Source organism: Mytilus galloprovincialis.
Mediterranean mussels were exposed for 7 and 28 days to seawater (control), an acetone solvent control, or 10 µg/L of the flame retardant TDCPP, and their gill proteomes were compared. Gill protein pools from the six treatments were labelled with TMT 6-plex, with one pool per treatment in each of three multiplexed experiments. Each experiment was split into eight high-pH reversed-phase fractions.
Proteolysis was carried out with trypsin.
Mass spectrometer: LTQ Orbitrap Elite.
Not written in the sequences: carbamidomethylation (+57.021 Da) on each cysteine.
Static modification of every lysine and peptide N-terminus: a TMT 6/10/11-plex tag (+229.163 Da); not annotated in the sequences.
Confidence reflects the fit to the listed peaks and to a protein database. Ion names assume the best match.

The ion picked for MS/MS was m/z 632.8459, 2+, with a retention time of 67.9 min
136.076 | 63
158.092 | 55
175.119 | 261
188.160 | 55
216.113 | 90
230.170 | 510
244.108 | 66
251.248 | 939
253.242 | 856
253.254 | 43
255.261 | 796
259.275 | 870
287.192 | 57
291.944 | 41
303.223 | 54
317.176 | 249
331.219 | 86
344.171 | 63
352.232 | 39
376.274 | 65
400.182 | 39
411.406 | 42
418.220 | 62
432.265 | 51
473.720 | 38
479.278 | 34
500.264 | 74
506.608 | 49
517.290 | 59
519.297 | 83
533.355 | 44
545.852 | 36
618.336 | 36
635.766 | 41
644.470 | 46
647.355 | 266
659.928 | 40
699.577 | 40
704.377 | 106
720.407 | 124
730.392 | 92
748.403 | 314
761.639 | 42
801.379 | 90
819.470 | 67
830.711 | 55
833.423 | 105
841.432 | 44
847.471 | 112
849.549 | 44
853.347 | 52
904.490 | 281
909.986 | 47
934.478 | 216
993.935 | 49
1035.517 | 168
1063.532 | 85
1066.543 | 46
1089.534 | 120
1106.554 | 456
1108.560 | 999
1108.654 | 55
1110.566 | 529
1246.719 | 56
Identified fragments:
mz,ion
158.09,y1-NH3
175.12,y1
230.17,intact tag
303.22,a1
331.22,b1
344.17,y2-NH3
418.22,y3
432.27,b2
500.26,y4-NH3
517.29,y4
519.30,b3
618.34,y5
647.36,b4
720.41,a5
730.39,b5-H2O
748.40,b5
833.42,y7
847.47,b6
904.49,b7
934.48,y8
Sequence: TTSQTVGWR, probability 99%
Elemental formula: C52[13C]4H90N15[15N]O17 | Calculated monoisotopic mass: 1263.6774 Da | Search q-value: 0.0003 | Protein's organism: Mytilus galloprovincialis | Neutral mass: 1263.677 Da | Order not fixed by the main ion series: none